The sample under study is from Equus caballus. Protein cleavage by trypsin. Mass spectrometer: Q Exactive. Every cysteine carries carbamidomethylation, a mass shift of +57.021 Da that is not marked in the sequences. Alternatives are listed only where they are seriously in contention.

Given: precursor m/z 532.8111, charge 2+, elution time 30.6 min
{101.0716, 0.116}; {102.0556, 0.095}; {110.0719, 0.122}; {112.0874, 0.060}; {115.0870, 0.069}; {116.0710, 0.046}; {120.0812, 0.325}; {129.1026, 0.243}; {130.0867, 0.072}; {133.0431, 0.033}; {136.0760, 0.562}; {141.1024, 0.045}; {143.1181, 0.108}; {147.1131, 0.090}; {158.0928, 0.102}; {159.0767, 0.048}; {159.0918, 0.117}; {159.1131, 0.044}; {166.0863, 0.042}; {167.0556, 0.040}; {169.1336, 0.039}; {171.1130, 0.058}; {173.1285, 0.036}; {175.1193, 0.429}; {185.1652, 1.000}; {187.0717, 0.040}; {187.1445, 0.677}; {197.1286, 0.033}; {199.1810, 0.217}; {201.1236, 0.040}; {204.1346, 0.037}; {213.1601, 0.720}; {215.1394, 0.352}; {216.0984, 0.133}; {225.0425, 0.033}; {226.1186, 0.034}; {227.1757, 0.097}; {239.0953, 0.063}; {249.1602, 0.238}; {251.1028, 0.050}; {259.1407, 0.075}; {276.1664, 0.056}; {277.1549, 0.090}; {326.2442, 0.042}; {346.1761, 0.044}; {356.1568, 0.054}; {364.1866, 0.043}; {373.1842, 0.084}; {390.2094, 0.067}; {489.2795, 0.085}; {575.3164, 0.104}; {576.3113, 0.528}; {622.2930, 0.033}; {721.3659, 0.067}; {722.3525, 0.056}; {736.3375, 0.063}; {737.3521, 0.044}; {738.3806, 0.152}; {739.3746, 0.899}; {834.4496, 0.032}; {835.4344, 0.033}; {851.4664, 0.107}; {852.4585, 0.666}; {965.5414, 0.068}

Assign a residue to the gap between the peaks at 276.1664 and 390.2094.
The gap equals 114.0430 and corresponds to asparagine (N), which has a residue mass of 114.0429.

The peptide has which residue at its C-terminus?
It is arginine (R).

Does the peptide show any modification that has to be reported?
No.

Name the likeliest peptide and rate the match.
1. VLIYSVNTR - secure, 99%

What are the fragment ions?
185.1652 (a2), 739.3746 (y6), 213.1601 (b2), 852.4585 (y7), 136.0760 (imm(Y)), 576.3113 (y5), 175.1193 (y1), 249.1602 (internal IY-CO), 199.1810 (internal LI-CO), 216.0984 (internal NT), 158.0928 (y1-NH3), 227.1757 (internal LI), 277.1549 (internal IY), 489.2795 (y4), 373.1842 (y3-NH3), 259.1407 (y2-NH3), 965.5414 (y8), 721.3659 (y6-H2O), 390.2094 (y3), 112.0874 (imm(R-NH3)), 276.1664 (y2), 722.3525 (y6-NH3), 251.1028 (internal YS), 346.1761 (internal IYS-H2O), 364.1866 (internal IYS), 326.2442 (b3), 835.4344 (y7-NH3), 834.4496 (y7-H2O)

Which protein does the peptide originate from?
Ig-like domain-containing protein (F6WJI6), residues 103 to 111; number of other genes with the same peptide: 1.

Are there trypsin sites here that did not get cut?
No.

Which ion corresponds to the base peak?
m/z 185.1652 corresponds to a2, i.e. the first 2 residues (VL), charge 1+, minus CO.